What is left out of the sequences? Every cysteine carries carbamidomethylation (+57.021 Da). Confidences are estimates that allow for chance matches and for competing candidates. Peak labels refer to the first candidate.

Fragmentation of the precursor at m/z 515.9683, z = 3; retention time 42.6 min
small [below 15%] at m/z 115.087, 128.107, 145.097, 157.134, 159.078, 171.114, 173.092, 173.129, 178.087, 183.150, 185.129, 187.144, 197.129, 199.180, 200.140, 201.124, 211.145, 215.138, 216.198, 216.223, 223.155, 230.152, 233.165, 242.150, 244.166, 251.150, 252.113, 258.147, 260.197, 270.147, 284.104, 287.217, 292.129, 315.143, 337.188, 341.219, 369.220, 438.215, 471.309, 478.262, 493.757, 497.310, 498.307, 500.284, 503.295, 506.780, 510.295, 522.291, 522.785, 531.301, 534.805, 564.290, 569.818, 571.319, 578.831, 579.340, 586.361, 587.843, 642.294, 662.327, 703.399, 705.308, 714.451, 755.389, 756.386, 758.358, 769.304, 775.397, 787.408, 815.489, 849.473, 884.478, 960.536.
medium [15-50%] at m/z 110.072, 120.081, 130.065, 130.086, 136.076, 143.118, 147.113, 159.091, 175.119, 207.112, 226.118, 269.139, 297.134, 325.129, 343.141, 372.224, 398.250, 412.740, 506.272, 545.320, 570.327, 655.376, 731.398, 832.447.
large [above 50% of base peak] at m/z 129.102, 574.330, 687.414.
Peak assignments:
y1-H2O+	129.102
y3+	372.224
y1+	147.113
W immonium	159.091
F immonium	120.081
b4+	545.320
y1-NH3+	130.086
b5+	731.398
b3+	398.250
b6+	832.447
a5+	703.399
y5+	586.361
y7+	815.489
y6+	714.451
prec-NH3+++	510.295
b8++	531.301
b7+	960.536
b8-H2O++	522.291
y2-NH3+	258.147
b9++	587.843
b8-NH3++	522.785
b9-H2O++	578.831
Sequence: RLQFWTKTLPQK
Match confidence: very strong, 99%
Modified residues: none
Elemental formula: C73H116N20O17
Error: +0.2 ppm
Bond coverage: 8 of 11
Precursor neutral mass: 1544.883 Da
Stretches of unproven order: R1-Q3, P10-Q11

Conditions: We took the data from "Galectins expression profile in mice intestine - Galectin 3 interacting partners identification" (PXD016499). Sample origin: Mus musculus. Recorded for this sample: strain: C57BL/6; material: jejunum enterocytes. Enzyme: trypsin. Peptide fragmentation: HCD.